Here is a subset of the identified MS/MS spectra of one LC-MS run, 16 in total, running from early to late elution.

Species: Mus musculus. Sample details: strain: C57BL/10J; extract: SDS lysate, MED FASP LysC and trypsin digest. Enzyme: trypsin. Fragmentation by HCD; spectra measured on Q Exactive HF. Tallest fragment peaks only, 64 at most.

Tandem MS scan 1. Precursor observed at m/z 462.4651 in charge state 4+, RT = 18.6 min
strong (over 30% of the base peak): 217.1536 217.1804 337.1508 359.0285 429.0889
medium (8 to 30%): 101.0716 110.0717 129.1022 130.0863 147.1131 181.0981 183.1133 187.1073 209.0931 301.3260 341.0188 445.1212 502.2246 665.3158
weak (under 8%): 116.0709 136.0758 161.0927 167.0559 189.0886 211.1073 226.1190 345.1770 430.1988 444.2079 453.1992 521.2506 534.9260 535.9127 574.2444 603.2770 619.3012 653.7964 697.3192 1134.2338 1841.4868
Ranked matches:
* EPQVSTTTHYNHM(ox)GTK [high]
Modifications: oxidation on M13
Formula: C77H119N23O28S
Residues the ladder does not order: E1-V4, H9-T15
Identified fragments:
mz,ion
147.1131,y(1) +K
502.2246,y(8)^2+
603.2770,y(10)^2+ +TT
653.7964,y(11)^2+ +T
697.3192,y(12)^2+ +S
129.1022,y(1)-H2O
130.0863,y(1)-NH3
116.0709,y(2)-NH3^2+
665.3158,y(12)-CH4SO^2+
209.0931,b(2)-H2O
337.1508,b(3)-H2O
101.0716,imm Q
110.0717,imm H
136.0758,imm Y

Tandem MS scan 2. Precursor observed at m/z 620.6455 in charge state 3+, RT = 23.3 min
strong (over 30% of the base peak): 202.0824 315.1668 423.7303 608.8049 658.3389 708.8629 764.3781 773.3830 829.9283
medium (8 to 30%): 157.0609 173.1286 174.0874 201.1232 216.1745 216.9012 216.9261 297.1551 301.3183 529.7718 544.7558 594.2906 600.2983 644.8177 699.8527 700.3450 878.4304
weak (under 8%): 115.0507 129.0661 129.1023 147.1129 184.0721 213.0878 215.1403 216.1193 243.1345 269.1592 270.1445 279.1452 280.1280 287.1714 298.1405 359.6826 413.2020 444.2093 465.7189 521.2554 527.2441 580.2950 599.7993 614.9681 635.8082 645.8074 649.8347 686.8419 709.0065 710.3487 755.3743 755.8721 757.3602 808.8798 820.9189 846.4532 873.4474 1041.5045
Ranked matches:
* NSLETVGTPDSGRGRGEK [very high]
Modifications: none
Formula: C74H126N26O30
Residues the ladder does not order: P9-D10, S11-R15, G16-E17
Identified fragments:
mz,ion
147.1129,y(1) +K
846.4532,y(8)
423.7303,y(8)^2+
529.7718,y(10)^2+ +PD
580.2950,y(11)^2+ +T
608.8049,y(12)^2+ +G
658.3389,y(13)^2+ +V
708.8629,y(14)^2+ +T
773.3830,y(15)^2+ +E
829.9283,y(16)^2+ +L
873.4474,y(17)^2+ +S
202.0824,b(2) +NS
315.1668,b(3) +L
444.2093,b(4) +E
764.3781,b(15)^2+
129.1023,y(1)-H2O
1041.5045,y(10)-NH3
521.2554,y(10)-NH3^2+
599.7993,y(12)-H2O^2+
600.2983,y(12)-NH3^2+
699.8527,y(14)-H2O^2+
700.3450,y(14)-NH3^2+
820.9189,y(16)-H2O^2+
184.0721,b(2)-H2O
297.1551,b(3)-H2O
298.1405,b(3)-NH3
527.2441,b(5)-H2O
755.3743,b(15)-H2O^2+
755.8721,b(15)-NH3^2+
174.0874,a(2)
287.1714,a(3)
614.9681,prec-NH3^3+
173.1286,internal-SL-CO
201.1232,internal-SL
213.0878,internal-PD
215.1403,internal-LE-CO
243.1345,internal-LE

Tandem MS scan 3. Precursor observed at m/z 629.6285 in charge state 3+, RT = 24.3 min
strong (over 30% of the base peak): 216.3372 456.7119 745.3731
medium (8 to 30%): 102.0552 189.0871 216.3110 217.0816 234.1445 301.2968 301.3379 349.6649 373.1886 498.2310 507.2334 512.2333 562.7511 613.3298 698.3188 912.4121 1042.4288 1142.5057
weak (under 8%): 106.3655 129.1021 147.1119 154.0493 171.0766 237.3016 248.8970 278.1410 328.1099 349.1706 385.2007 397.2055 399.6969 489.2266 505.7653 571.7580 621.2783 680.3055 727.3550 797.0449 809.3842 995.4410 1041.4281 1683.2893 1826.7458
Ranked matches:
* HRETSSVDTEPGLEDSK [high]
Modifications: none
Formula: C76H123N23O33
Residues the ladder does not order: H1-S6, V7-D8, P11-E14
Identified fragments:
mz,ion
147.1119,y(1) +K
234.1445,y(2) +S
349.1706,y(3) +D
745.3731,y(7)
373.1886,y(7)^2+
698.3188,b(6)
349.6649,b(6)^2+
912.4121,b(8) +VD
456.7119,b(8)^2+
507.2334,b(9)^2+ +T
1142.5057,b(10) +E
571.7580,b(10)^2+
129.1021,y(1)-H2O
727.3550,y(7)-H2O
680.3055,b(6)-H2O
995.4410,b(9)-H2O
498.2310,b(9)-H2O^2+
562.7511,b(10)-H2O^2+
171.0766,internal-TS-H2O
189.0871,internal-TS
217.0816,internal-DT
397.2055,internal-EPGL
512.2333,internal-PGLED
102.0552,imm E

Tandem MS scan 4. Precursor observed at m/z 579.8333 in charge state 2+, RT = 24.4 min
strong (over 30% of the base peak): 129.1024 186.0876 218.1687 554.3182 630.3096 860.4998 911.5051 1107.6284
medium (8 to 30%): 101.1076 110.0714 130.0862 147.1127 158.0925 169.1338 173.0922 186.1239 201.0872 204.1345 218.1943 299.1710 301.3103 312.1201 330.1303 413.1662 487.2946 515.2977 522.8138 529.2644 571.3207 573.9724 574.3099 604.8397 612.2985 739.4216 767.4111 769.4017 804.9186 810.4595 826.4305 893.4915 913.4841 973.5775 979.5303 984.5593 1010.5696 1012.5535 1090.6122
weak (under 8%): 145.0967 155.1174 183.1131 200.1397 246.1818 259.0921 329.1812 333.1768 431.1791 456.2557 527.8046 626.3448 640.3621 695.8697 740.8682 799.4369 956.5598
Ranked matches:
* NALGSRVTNVK [very high]
Modifications: none
Formula: C48H87N17O16
Residues the ladder does not order: G4-T8
Identified fragments:
mz,ion
147.1127,y(1) +K
246.1818,y(2) +V
860.4998,y(8)
973.5775,y(9) +L
487.2946,y(9)^2+
522.8138,y(10)^2+ +A
186.0876,b(2) +NA
299.1710,b(3) +L
799.4369,b(8)
913.4841,b(9) +N
1012.5535,b(10) +V
129.1024,y(1)-H2O
130.0862,y(1)-NH3
956.5598,y(9)-NH3
158.0925,a(2)
984.5593,a(10)
571.3207,prec-NH3^2+
101.1076,imm K
Further peaks fit a co-eluting peptide: KAEEATPVTALRHEGK/3 at m/z 579.65, with b(2) 200.1397, y(2) 204.1345, b(3) 329.1812, y(3) 333.1768, b(5) 529.2644, b(6) 630.3096, y(6) 739.4216, y(7) 810.4595, b(8) 826.4305, y(8) 911.5051, y(9) 1010.5696, y(10) 1107.6284

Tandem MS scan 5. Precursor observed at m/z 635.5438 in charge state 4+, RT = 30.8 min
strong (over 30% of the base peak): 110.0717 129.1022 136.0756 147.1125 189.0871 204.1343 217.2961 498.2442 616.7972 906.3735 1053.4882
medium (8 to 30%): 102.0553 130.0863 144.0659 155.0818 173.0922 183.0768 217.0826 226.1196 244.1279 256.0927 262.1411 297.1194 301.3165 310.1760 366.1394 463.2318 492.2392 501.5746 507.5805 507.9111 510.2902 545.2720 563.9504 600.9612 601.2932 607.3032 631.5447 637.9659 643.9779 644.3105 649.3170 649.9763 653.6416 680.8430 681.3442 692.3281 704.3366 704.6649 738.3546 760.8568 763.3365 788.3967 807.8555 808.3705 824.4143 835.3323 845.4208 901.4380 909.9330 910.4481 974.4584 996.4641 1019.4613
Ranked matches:
* NRPGLSYHYAHSHLAEEEGEDK [high]
* EANNYEETLDKPTSRTENQDGK [very low]
Modifications: none
Formula: C109H159N33O38
Residues the ladder does not order: N1-Y7, Y9-S12, E16-E20
Identified fragments (best match):
mz,ion
147.1125,y(1) +K
262.1411,y(2) +D
835.3323,y(7)
906.3735,y(8) +A
1019.4613,y(9) +L
807.8555,y(14)^2+
788.3967,b(7)
463.2318,b(8)^2+ +H
692.3281,b(12)^2+
760.8568,b(13)^2+ +H
507.5805,b(13)^3+
545.2720,b(14)^3+ +L
129.1022,y(1)-H2O
130.0863,y(1)-NH3
244.1279,y(2)-H2O
102.0553,imm E
110.0717,imm H
136.0756,imm Y
507.9111,b(13)^3+ isotope
Further peaks fit a co-eluting peptide: DTGGDGQESLYK/2 at m/z 635.28, with b(2) 217.0826, y(2) 310.1760, y(4) 510.2902, y(7) 824.4143, y(9) 996.4641, y(10) 1053.4882

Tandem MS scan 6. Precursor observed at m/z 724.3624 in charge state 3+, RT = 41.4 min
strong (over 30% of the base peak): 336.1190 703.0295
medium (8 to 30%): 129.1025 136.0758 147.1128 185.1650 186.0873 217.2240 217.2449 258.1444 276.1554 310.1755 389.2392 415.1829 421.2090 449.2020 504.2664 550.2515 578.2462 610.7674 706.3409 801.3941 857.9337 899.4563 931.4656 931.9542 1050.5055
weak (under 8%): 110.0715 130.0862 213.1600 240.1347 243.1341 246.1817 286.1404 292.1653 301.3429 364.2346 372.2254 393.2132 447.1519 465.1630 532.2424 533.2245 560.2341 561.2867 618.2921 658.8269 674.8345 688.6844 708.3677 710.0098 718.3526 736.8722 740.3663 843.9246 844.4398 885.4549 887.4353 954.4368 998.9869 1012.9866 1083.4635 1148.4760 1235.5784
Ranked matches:
* TRMQNQRGTGSVVGELM(ox)YK [high]
Modifications: oxidation on M17
Formula: C89H151N29O30S2
Residues the ladder does not order: T1-V12
Identified fragments:
mz,ion
147.1128,y(1) +K
310.1755,y(2) +Y
658.8269,b(12)^2+
708.3677,b(13)^2+ +V
736.8722,b(14)^2+ +G
801.3941,b(15)^2+ +E
857.9337,b(16)^2+ +L
1012.9866,b(18)^2+ +M(ox)Y
129.1025,y(1)-H2O
130.0862,y(1)-NH3
292.1653,y(2)-H2O
393.2132,y(3)-CH4SO
703.0295,prec-CH4SO^3+
718.3526,prec-H2O^3+
136.0758,imm Y

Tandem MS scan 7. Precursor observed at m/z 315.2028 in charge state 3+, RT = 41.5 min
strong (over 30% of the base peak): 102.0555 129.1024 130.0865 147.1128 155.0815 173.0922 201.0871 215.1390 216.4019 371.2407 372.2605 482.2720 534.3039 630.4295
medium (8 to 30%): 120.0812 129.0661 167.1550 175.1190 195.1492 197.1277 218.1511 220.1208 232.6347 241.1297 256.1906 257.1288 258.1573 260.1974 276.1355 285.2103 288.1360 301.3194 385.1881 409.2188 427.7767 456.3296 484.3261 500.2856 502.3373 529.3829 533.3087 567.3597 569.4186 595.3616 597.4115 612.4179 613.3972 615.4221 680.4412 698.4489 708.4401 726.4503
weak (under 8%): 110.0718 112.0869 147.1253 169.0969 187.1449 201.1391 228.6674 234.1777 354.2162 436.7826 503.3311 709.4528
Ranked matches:
* AEITRLIK [very high]
Modifications: none
Formula: C42H78N12O12
Residues the ladder does not order: none
Identified fragments:
mz,ion
147.1128,y(1) +K
260.1974,y(2) +I
187.1449,y(3)^2+ +L
529.3829,y(4) +R
630.4295,y(5) +T
372.2605,y(6)^2+ +I
436.7826,y(7)^2+ +E
201.0871,b(2) +AE
129.1024,y(1)-H2O
130.0865,y(1)-NH3
612.4179,y(5)-H2O
427.7767,y(7)-H2O^2+
173.0922,a(2)
371.2407,internal-ITR
484.3261,internal-ITRL
500.2856,internal-EITR
102.0555,imm E
112.0869,imm R-NH3

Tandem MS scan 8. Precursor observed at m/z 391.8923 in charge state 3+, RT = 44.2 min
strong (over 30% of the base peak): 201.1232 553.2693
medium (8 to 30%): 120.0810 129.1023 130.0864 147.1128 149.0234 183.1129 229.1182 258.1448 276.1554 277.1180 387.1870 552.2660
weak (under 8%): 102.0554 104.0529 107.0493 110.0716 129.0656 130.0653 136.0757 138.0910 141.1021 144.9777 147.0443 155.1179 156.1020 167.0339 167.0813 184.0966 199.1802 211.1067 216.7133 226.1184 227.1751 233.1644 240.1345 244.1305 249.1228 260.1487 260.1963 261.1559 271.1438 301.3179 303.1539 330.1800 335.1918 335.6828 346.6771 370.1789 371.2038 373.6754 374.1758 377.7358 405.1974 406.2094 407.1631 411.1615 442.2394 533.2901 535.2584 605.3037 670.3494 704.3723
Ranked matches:
* LLGSVVYAHSK [high]
Modifications: none
Formula: C54H88N14O15
Residues the ladder does not order: G3-V5, H9-S10
Identified fragments:
mz,ion
147.1128,y(1) +K
371.2038,y(3) +HS
442.2394,y(4) +A
605.3037,y(5) +Y
303.1539,y(5)^2+
704.3723,y(6) +V
227.1751,b(2) +LL
129.1023,y(1)-H2O
130.0864,y(1)-NH3
199.1802,a(2)
110.0716,imm H
136.0757,imm Y

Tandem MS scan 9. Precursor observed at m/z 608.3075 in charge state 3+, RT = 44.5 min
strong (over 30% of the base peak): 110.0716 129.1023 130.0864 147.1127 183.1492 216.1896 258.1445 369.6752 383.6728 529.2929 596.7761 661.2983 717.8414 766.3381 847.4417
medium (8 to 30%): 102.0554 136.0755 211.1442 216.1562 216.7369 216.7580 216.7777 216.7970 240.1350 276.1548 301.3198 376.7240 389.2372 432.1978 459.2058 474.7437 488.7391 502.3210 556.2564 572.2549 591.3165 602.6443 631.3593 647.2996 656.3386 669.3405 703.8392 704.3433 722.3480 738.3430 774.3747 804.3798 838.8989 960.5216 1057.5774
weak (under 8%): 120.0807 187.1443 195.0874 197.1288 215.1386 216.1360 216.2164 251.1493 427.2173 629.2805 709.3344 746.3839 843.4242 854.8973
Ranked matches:
* HYRDGHPITDELLEK [very high]
Modifications: none
Formula: C80H123N23O26
Residues the ladder does not order: Y2-D4
Identified fragments:
mz,ion
147.1127,y(1) +K
276.1548,y(2) +E
389.2372,y(3) +L
502.3210,y(4) +L
631.3593,y(5) +E
746.3839,y(6) +D
847.4417,y(7) +T
960.5216,y(8) +I
1057.5774,y(9) +P
529.2929,y(9)^2+
843.4242,y(14)^2+
572.2549,b(4)
629.2805,b(5) +G
766.3381,b(6) +H
383.6728,b(6)^2+
432.1978,b(7)^2+ +P
488.7391,b(8)^2+ +I
596.7761,b(10)^2+ +TD
661.2983,b(11)^2+ +E
717.8414,b(12)^2+ +L
774.3747,b(13)^2+ +L
838.8989,b(14)^2+ +E
129.1023,y(1)-H2O
130.0864,y(1)-NH3
258.1445,y(2)-H2O
709.3344,b(12)-NH3^2+
738.3430,a(6)
183.1492,internal-PI-CO
187.1443,internal-IT-CO
195.0874,internal-GH
197.1288,internal-IT-H2O
211.1442,internal-PI
215.1386,internal-IT
427.2173,internal-PITD
459.2058,internal-ITDE
556.2564,internal-PITDE
669.3405,internal-PITDEL
102.0554,imm E
110.0716,imm H
136.0755,imm Y

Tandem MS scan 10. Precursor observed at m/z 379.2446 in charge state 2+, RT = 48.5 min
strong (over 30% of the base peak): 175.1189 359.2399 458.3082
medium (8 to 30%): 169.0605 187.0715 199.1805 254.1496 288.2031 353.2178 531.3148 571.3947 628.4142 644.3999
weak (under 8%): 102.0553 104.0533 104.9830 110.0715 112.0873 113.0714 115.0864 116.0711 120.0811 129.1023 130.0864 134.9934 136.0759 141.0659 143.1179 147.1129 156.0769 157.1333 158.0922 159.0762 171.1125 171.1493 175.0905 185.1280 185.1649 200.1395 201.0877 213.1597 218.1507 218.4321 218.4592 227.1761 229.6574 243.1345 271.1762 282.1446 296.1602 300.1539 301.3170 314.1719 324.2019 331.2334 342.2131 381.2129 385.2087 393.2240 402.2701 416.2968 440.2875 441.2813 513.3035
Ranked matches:
* ILEALAK [high]
Modifications: none
Formula: C35H64N8O10
Residues the ladder does not order: none
Identified fragments:
mz,ion
147.1129,y(1) +K
218.1507,y(2) +A
331.2334,y(3) +L
402.2701,y(4) +A
531.3148,y(5) +E
644.3999,y(6) +L
227.1761,b(2) +IL
129.1023,y(1)-H2O
130.0864,y(1)-NH3
200.1395,y(2)-H2O
513.3035,y(5)-H2O
199.1805,a(2)
102.0553,imm E
Further peaks fit a co-eluting peptide: EGIVALR/2 at m/z 379.23, with y(1) 175.1189, b(2) 187.0715, y(2) 288.2031, b(3) 300.1539, y(3) 359.2399, y(4) 458.3082, y(5) 571.3947, y(6) 628.4142

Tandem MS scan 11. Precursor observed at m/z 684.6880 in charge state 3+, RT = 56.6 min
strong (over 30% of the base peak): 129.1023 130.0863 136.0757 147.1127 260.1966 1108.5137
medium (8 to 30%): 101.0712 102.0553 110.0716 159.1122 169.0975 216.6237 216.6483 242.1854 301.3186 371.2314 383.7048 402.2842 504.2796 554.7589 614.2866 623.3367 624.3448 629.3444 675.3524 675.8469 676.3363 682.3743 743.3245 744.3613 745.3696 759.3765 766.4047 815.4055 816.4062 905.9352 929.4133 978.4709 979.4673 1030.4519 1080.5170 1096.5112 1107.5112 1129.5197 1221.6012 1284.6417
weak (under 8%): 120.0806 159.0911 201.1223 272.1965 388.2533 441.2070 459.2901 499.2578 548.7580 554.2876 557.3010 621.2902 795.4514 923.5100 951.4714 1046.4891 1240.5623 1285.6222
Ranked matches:
* KLPTNQLQVTWEDHASGK [high]
Modifications: none
Formula: C90H142N26O29
Residues the ladder does not order: K1-L2, P3-Q8, H14-G17
Identified fragments:
mz,ion
147.1127,y(1) +K
499.2578,y(5)
614.2866,y(6) +D
743.3245,y(7) +E
929.4133,y(8) +W
1030.4519,y(9) +T
1129.5197,y(10) +V
905.9352,y(16)^2+
242.1854,b(2) +KL
129.1023,y(1)-H2O
130.0863,y(1)-NH3
1240.5623,y(11)-NH3
441.2070,internal-PTNQ
554.2876,internal-PTNQL
101.0712,imm Q
102.0553,imm E
110.0716,imm H
159.0911,imm W

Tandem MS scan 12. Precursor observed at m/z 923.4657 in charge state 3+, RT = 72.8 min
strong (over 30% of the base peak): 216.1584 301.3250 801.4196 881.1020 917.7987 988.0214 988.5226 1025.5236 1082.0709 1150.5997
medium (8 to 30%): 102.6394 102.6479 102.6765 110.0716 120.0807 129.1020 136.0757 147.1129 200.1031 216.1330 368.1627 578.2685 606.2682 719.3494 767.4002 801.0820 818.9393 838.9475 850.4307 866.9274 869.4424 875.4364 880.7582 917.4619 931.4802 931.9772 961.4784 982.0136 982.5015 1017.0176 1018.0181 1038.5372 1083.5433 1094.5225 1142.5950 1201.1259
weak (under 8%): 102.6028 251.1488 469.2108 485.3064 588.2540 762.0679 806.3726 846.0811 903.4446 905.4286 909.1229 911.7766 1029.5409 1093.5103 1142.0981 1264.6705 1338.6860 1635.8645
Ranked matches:
* YGFTHLSTGELLRQELTSESERSK [high]
Modifications: none
Formula: C119H190N34O42
Residues the ladder does not order: Y1-F3, G9-E10, L11-E15, L16-S23
Identified fragments:
mz,ion
147.1129,y(1) +K
931.4802,y(16)^2+
982.0136,y(17)^2+ +T
1025.5236,y(18)^2+ +S
1082.0709,y(19)^2+ +L
1150.5997,y(20)^2+ +H
1201.1259,y(21)^2+ +T
801.0820,y(21)^3+
368.1627,b(3) +YGF
469.2108,b(4) +T
606.2682,b(5) +H
719.3494,b(6) +L
806.3726,b(7) +S
1093.5103,b(10) +TGE
866.9274,b(15)^2+
129.1020,y(1)-H2O
216.1330,y(2)-H2O
905.4286,y(8)-H2O
1017.0176,y(18)-NH3^2+
1142.0981,y(20)-NH3^2+
588.2540,b(5)-H2O
917.4619,prec-H2O^3+
917.7987,prec-NH3^3+
251.1488,internal-HL
110.0716,imm H
120.0807,imm F
136.0757,imm Y
801.4196,y(21)^3+ isotope
931.9772,y(16)^2+ isotope
1094.5225,b(10) isotope
1142.5950,y(20)-NH3^2+ isotope

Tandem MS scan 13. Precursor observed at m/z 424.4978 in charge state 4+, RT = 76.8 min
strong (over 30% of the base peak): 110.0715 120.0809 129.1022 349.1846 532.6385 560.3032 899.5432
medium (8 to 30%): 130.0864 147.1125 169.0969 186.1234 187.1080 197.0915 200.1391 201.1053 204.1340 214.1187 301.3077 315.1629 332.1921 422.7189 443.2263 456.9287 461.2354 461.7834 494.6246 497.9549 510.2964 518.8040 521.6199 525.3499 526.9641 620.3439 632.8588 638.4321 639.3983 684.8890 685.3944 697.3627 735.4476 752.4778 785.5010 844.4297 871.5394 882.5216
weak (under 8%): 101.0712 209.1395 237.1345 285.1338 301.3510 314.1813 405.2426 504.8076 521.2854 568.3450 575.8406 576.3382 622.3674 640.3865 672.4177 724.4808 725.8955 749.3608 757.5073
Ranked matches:
* VNLARLALFHVEQGK [very high]
Modifications: none
Formula: C77H127N23O20
Residues the ladder does not order: A4-L8
Identified fragments:
mz,ion
147.1125,y(1) +K
204.1340,y(2) +G
332.1921,y(3) +Q
461.2354,y(4) +E
560.3032,y(5) +V
697.3627,y(6) +H
349.1846,y(6)^2+
844.4297,y(7) +F
422.7189,y(7)^2+
684.8890,y(12)^2+
456.9287,y(12)^3+
494.6246,y(13)^3+ +L
532.6385,y(14)^3+ +N
214.1187,b(2) +VN
568.3450,b(10)^2+
497.9549,b(13)^3+ +VEQ
129.1022,y(1)-H2O
130.0864,y(1)-NH3
187.1080,y(2)-NH3
314.1813,y(3)-H2O
315.1629,y(3)-NH3
443.2263,y(4)-H2O
197.0915,b(2)-NH3
186.1234,a(2)
209.1395,internal-HV-CO
237.1345,internal-HV
285.1338,internal-FH
101.0712,imm Q
110.0715,imm H
120.0809,imm F
685.3944,y(12)^2+ isotope

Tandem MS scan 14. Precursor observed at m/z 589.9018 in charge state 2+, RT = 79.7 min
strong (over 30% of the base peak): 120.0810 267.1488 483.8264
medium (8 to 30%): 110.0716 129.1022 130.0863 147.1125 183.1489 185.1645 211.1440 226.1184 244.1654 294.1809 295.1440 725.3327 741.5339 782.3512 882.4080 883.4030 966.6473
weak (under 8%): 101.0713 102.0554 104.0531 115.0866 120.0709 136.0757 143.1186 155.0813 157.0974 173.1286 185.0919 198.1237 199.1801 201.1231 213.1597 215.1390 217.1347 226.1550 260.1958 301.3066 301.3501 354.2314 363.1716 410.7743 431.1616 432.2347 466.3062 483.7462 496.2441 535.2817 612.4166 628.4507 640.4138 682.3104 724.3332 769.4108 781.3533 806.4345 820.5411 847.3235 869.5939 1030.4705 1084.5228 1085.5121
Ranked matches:
* LVPQLVRILK [very high]
Modifications: none
Formula: C56H103N15O12
Residues the ladder does not order: L1-V2, V6-I8
Identified fragments:
mz,ion
147.1125,y(1) +K
260.1958,y(2) +L
628.4507,y(5) +VRI
741.5339,y(6) +L
869.5939,y(7) +Q
966.6473,y(8) +P
483.8264,y(8)^2+
213.1597,b(2) +LV
129.1022,y(1)-H2O
130.0863,y(1)-NH3
185.1645,a(2)
101.0713,imm Q

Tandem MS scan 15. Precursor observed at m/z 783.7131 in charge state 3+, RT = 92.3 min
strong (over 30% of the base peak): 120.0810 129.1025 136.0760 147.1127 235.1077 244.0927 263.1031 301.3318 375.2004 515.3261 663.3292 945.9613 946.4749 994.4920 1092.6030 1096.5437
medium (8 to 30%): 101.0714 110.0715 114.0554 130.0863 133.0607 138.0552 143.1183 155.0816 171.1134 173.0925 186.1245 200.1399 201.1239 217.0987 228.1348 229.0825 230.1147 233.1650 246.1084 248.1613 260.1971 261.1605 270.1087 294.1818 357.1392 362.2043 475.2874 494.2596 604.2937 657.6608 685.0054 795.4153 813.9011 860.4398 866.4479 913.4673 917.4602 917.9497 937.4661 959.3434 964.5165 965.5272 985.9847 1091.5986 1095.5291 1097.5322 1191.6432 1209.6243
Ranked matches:
* FDVPGDENAEMDARTILLNTK [high]
Modifications: none
Formula: C100H161N27O36S
Residues the ladder does not order: F1-D2, D6-E7, N8-D12, A13-L17
Identified fragments:
mz,ion
147.1127,y(1) +K
248.1613,y(2) +T
362.2043,y(3) +N
475.2874,y(4) +L
515.3261,y(9)^2+
795.4153,y(14)^2+
917.4602,y(16)^2+ +DE
945.9613,y(17)^2+ +G
663.3292,y(18)^3+ +P
263.1031,b(2) +FD
994.4920,b(18)^2+
129.1025,y(1)-H2O
130.0863,y(1)-NH3
173.0925,y(3)-NH3^2+
937.4661,y(17)-NH3^2+
985.9847,y(18)-NH3^2+
235.1077,a(2)
270.1087,internal-PGD
120.0810,imm F

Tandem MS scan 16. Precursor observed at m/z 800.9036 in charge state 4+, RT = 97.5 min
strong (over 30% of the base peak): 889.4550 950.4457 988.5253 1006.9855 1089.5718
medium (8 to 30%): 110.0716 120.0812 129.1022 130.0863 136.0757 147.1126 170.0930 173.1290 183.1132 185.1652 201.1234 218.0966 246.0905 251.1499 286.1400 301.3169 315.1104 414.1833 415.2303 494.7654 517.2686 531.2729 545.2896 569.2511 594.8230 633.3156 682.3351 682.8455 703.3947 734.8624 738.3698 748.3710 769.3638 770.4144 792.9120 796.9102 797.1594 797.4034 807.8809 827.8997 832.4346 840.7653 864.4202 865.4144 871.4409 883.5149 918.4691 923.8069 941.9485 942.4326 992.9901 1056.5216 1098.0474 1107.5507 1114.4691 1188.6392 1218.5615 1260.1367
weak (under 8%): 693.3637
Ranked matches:
* NMSVHLSPCFRDVQIGDIVTVGECRPLSK [very high]
Modifications: none
Formula: C137H226N40O42S3
Residues the ladder does not order: N1-M2, S3-V4, P8-Q14, G16-D17, C24-S28
Identified fragments:
mz,ion
147.1126,y(1) +K
703.3947,y(6)
832.4346,y(7) +E
889.4550,y(8) +G
988.5253,y(9) +V
494.7654,y(9)^2+
1089.5718,y(10) +T
545.2896,y(10)^2+
1188.6392,y(11) +V
594.8230,y(11)^2+
1260.1367,y(23)^2+
923.8069,y(25)^3+ +HL
246.0905,b(2) +NM
569.2511,b(5) +SVH
682.3351,b(6) +L
769.3638,b(7) +S
807.8809,b(14)^2+
864.4202,b(15)^2+ +I
950.4457,b(17)^2+ +GD
1006.9855,b(18)^2+ +I
1056.5216,b(19)^2+ +V
738.3698,b(20)^3+ +T
129.1022,y(1)-H2O
130.0863,y(1)-NH3
871.4409,y(8)-H2O
315.1104,b(3)-H2O
414.1833,b(4)-H2O
1098.0474,b(20)-H2O^2+
218.0966,a(2)
173.1290,internal-LS-CO
183.1132,internal-LS-H2O
201.1234,internal-LS
251.1499,internal-HL
286.1400,internal-IGD
110.0716,imm H
120.0812,imm F